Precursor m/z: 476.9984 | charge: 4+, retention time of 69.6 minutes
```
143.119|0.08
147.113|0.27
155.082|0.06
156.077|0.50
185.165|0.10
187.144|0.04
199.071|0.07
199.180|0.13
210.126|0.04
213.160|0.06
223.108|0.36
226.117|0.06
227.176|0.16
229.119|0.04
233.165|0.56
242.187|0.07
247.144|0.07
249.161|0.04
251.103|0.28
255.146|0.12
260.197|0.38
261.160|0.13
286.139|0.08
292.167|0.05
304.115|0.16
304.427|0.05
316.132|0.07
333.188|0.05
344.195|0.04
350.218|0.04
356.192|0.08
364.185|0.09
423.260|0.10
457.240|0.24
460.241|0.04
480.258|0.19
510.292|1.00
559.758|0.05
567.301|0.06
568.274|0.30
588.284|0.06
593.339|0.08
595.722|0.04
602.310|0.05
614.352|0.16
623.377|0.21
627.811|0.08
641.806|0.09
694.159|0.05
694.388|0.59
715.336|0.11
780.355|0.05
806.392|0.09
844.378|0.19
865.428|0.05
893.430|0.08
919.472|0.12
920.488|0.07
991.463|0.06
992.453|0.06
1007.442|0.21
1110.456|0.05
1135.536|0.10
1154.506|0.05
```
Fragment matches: 147.113 y1, 260.197 y2, 423.260 y3, 510.292 y4, 623.377 y5, 292.167 b2, 1135.536 b10, 568.274 b10^2, 641.806 b11^2, 242.187 y2-18, 559.758 b10-17^2, 364.185 internal ISY
Peptide call: KYEGGRELSDFISYLK
Assignment confidence: 90%
Elemental formula: C87H133N21O27
Calculated monoisotopic mass: 1903.9680 Da
Share of listed intensity explained: 30%
Taxon: Bos taurus
Another precursor seems to contribute: FITIFGTR, 2+, precursor 477.77. Ions: 261.160 b2, 333.188 y3, 480.258 y4, 593.339 y5, 694.388 y6

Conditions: Species: Bos taurus. Experimental condition: material: anterior pituitary; treatment: high plane of nutrition; time: 21 weeks of age. Digestion of the proteins employed trypsin. Run on Q Exactive HF, fragmented with HCD.